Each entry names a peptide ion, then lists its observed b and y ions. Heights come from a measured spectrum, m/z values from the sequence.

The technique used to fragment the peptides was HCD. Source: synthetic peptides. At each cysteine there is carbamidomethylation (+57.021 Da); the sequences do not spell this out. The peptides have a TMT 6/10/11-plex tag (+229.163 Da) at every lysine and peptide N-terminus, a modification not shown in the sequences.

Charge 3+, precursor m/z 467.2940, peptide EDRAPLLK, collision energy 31
245.184 | 50 y2++
315.674 | 869 b3++
350.252 | 260 y4++
351.193 | 340 b4++
359.213 | 190 b1
376.276 | 779 y1
385.771 | 30 y5++
399.719 | 50 b5++
456.261 | 160 b6++
463.821 | 619 y6++
474.240 | 380 b2
489.360 | 999 y2
512.803 | 240 b7++
521.335 | 410 y7++
602.444 | 290 y3
630.341 | 30 b3
699.497 | 629 y4
701.378 | 20 b4
770.534 | 230 y5
911.515 | 40 b6
1024.599 | 30 b7

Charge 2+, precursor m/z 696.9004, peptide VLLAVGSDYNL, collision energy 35
132.102 | 30 y1
246.145 | 140 y2
329.239 | 180 b1
442.323 | 240 b2
555.407 | 420 b3
626.444 | 999 b4
725.512 | 450 b5
782.534 | 160 b6
869.566 | 70 b7
984.593 | 490 b8
1147.656 | 30 b9

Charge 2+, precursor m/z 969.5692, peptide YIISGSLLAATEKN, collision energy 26
393.234 | 500 b1
490.319 | 219 y2
506.318 | 687 b2
619.402 | 718 b3
706.434 | 312 b4
720.409 | 281 y4
763.455 | 125 b5
791.446 | 406 y5
850.487 | 187 b6
862.483 | 500 y6
903.542 | 999 b13++
963.571 | 375 b7
975.567 | 312 y7
1076.655 | 375 b8
1088.651 | 94 y8
1147.692 | 281 b9
1175.683 | 62 y9
1218.729 | 62 b10
1232.705 | 187 y10
1319.737 | 312 y11
1432.821 | 187 y12
1545.905 | 125 y13

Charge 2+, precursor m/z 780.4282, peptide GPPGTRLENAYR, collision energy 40
175.119 | 999 y1
287.192 | 330 b1
338.182 | 60 y2
384.244 | 80 b2
398.237 | 30 b6++
409.219 | 40 y3
519.301 | 30 b8++
523.262 | 160 y4
538.319 | 50 b4
576.322 | 80 b9++
588.810 | 10 y10++
611.841 | 50 b10++
637.336 | 80 y11++
639.366 | 50 b5
652.305 | 20 y5
693.372 | 60 b11++
765.389 | 70 y6
795.467 | 20 b6
1037.594 | 50 b8
1151.637 | 30 b9
1176.612 | 20 y10
1222.674 | 30 b10
1385.737 | 180 b11

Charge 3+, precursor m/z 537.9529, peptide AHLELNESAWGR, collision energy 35
175.119 | 50 y1
219.637 | 170 b2++
232.140 | 80 y2
276.179 | 230 b3++
301.207 | 120 b1
340.700 | 939 b4++
397.242 | 210 b5++
418.220 | 150 y3
438.266 | 999 b2
454.264 | 140 b6++
489.257 | 180 y4
518.785 | 80 b7++
551.350 | 170 b3
562.301 | 10 b8++
576.289 | 410 y5
680.393 | 310 b4
705.331 | 220 y6
793.477 | 60 b5
819.374 | 360 y7
907.520 | 20 b6
932.458 | 180 y8
1061.501 | 50 y9

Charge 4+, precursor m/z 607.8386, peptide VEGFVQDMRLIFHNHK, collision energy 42
257.171 | 260 y2++
314.192 | 60 y3++
329.239 | 260 b1
376.276 | 999 y1
382.722 | 30 y4++
456.256 | 20 y5++
458.281 | 230 b2
475.610 | 20 y9+++
513.335 | 430 y2
515.303 | 440 b3
627.378 | 160 y3
646.337 | 370 b9++
662.371 | 490 b4
702.879 | 160 b10++
712.911 | 20 y9++
759.421 | 180 b11++
761.440 | 190 b5
764.436 | 40 y4
832.955 | 70 b12++
889.498 | 70 b6
901.485 | 30 b13++
911.505 | 20 y5
1004.525 | 330 b7
1050.554 | 20 y15++
1135.566 | 20 b8

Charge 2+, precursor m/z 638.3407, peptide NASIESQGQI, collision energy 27
260.160 | 170 y2
317.182 | 140 y3
502.282 | 150 b3
532.273 | 80 y5
615.366 | 639 b4
744.409 | 999 b5
831.441 | 400 b6
959.500 | 559 b7
1016.521 | 280 b8
1144.580 | 70 b9

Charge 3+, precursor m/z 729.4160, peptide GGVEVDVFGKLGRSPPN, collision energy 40
133.061 | 30 y1
230.114 | 370 y2
287.192 | 120 b1
327.166 | 639 y3
344.213 | 180 b2
414.198 | 40 y4
443.282 | 310 b3
549.335 | 20 y8++
570.299 | 20 y5
572.324 | 669 b4
577.846 | 60 y9++
627.321 | 90 y6
651.380 | 70 y10++
671.393 | 160 b5
700.914 | 230 y11++
723.922 | 140 b10++
740.405 | 80 y7
758.428 | 30 y12++
780.464 | 50 b11++
786.419 | 999 b6
807.962 | 50 y13++
808.974 | 100 b12++
885.488 | 150 b7
887.025 | 20 b13++
922.017 | 50 y15++
950.528 | 20 y16++
1032.556 | 40 b8
1089.578 | 20 b9
1154.684 | 50 y9
1301.753 | 40 y10
1400.821 | 20 y11

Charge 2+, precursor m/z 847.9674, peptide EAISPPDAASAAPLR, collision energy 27
175.119 | 190 y1
359.213 | 579 b1
385.256 | 130 y3
430.250 | 699 b2
456.293 | 60 y4
484.762 | 10 y10++
527.330 | 40 y5
533.288 | 100 y11++
543.334 | 909 b3
576.804 | 20 y12++
614.362 | 50 y6
630.366 | 999 b4
685.399 | 30 y7
727.419 | 10 b5
756.436 | 659 y8
871.463 | 30 y9
939.498 | 300 b7
968.516 | 80 y10
1010.536 | 20 b8
1065.569 | 529 y11
1081.573 | 20 b9
1152.601 | 390 y12
1168.605 | 20 b10
1239.642 | 30 b11
1265.685 | 100 y13
1310.679 | 70 b12
1336.722 | 100 y14
1520.816 | 20 b14

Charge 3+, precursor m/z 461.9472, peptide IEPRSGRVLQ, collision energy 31
147.076 | 50 y1
260.160 | 10 y2
343.254 | 80 b1
363.229 | 20 b4++
456.772 | 999 y8++
472.297 | 500 b2
572.352 | 20 y5
659.383 | 60 y6

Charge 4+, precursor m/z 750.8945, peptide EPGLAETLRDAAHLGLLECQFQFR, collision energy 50
175.119 | 350 y1
322.187 | 140 y2
359.213 | 999 b1
450.246 | 120 y3
456.266 | 50 b2
513.287 | 290 b3
530.953 | 10 b13+++
540.277 | 10 y13+++
597.314 | 150 y4
598.845 | 90 b9++
626.371 | 310 b4
656.359 | 739 b10++
691.878 | 549 b11++
697.408 | 200 b5
725.373 | 90 y5
727.396 | 809 b12++
795.925 | 120 b13++
826.451 | 190 b6
880.978 | 10 b15++
885.404 | 200 y6
927.498 | 120 b7
1014.446 | 170 y7
1040.583 | 40 b8
1058.584 | 10 b18++
1127.530 | 100 y8
1240.614 | 20 y9
1297.636 | 100 y10
1311.711 | 10 b10
1382.748 | 10 b11
1410.720 | 20 y11
1453.785 | 10 b12

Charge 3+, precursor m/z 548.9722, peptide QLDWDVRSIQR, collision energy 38
175.119 | 110 y1
303.178 | 20 y2
330.201 | 10 y5++
358.229 | 80 b1
379.735 | 999 y6++
416.262 | 10 y3
471.313 | 30 b2
503.294 | 60 y4
530.288 | 110 y8++
571.811 | 10 b7++
586.340 | 140 b3
615.327 | 10 b8++
735.899 | 10 b10++
887.446 | 100 b5

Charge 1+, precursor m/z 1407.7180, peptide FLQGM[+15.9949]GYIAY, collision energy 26
377.239 | 90 b1
490.323 | 190 b2
618.381 | 500 b3
675.403 | 160 b4
790.344 | 30 y7
822.438 | 240 b5
879.460 | 130 b6
918.403 | 50 y8
1031.487 | 50 y9
1042.523 | 689 b7
1155.607 | 999 b8
1226.644 | 849 b9